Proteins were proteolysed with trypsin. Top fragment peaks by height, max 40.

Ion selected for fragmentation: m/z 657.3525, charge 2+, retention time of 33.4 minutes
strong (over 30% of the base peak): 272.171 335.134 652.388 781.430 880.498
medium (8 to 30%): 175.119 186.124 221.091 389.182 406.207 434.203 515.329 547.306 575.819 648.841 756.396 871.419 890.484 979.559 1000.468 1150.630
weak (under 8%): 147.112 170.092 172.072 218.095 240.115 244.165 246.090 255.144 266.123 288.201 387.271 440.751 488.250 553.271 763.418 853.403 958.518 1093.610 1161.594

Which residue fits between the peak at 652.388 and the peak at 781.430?
The residue mass of glutamate (E) is 129.043, which matches the gap of 129.042.

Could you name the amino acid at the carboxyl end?
That is arginine (R).

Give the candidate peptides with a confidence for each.
YGNVVEHQVIR
ID confidence: confident

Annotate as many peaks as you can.
175.119 y1, 288.201 y2, 387.271 y3, 515.329 y4, 652.388 y5, 781.430 y6, 880.498 y7, 440.751 y7(2+), 979.559 y8, 1093.610 y9, 547.306 y9(2+), 1150.630 y10, 575.819 y10(2+), 221.091 b2, 335.134 b3, 434.203 b4, 763.418 y6-18, 406.207 a4, 648.841 precursor-17(2+), 172.072 int. GN, 266.123 int. HQ

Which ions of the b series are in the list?
b2, b3 and b4.

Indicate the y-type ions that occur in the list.
y1, y2, y3, y4, y5, y6, y7, y8, y9 and y10.

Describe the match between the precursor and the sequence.
+1.3 ppm, based on a calculated m/z of 657.3517.

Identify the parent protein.
RRM domain-containing protein (AXX17_At3g13400, A0A178VK17), residues 132 to 142; it is shared, with other genes numbering 3.